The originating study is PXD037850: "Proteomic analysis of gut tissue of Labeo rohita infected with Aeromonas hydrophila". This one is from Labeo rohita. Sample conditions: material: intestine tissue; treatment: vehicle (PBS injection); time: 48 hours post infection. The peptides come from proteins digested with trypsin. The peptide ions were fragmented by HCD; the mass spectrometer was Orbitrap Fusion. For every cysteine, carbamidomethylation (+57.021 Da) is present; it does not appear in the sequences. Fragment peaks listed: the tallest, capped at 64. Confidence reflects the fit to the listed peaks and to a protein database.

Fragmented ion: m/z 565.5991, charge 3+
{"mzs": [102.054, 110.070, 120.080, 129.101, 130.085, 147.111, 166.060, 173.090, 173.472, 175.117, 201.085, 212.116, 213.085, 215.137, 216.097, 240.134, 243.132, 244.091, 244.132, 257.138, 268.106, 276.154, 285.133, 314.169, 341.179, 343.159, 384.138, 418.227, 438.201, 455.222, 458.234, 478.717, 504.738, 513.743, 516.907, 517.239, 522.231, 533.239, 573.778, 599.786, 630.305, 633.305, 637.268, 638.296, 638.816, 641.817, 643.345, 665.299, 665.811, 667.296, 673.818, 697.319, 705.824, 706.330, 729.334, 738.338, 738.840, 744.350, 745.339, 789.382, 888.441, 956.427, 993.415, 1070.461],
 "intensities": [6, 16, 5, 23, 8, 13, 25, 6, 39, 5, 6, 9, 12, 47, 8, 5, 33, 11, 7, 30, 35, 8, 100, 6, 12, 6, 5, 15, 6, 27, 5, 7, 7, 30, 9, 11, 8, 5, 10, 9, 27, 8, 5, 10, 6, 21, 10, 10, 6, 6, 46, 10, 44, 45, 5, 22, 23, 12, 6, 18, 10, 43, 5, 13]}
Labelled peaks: [(147.111, "y1"), (276.154, "y2"), (418.227, "y4"), (630.305, "y6"), (744.350, "y7"), (956.427, "y9"), (478.717, "y9++"), (1070.461, "y10"), (599.786, "y11++"), (705.824, "y13++"), (285.133, "b2"), (533.239, "b9++"), (129.101, "y1-H2O"), (130.085, "y1-NH3"), (257.138, "a2"), (341.179, "int(PDK)"), (455.222, "int(PDKN)"), (667.296, "int(PDKNPD)"), (102.054, "immonium E"), (110.070, "immonium H"), (120.080, "immonium F"), (706.330, "y13++ isotope")]
Top candidate: FHPDKNPDNPDAAEK, near certain, 99%
Modified residues: none | Molecular formula: C73H107N21O26 | Monoisotopic mass: 1693.7696 Da | Bond coverage: 9 of 14 | From protein: DnaJ homolog subfamily C member 5 (ROHU_030212, A0A498LVU8) | Precursor neutral mass: 1693.775 Da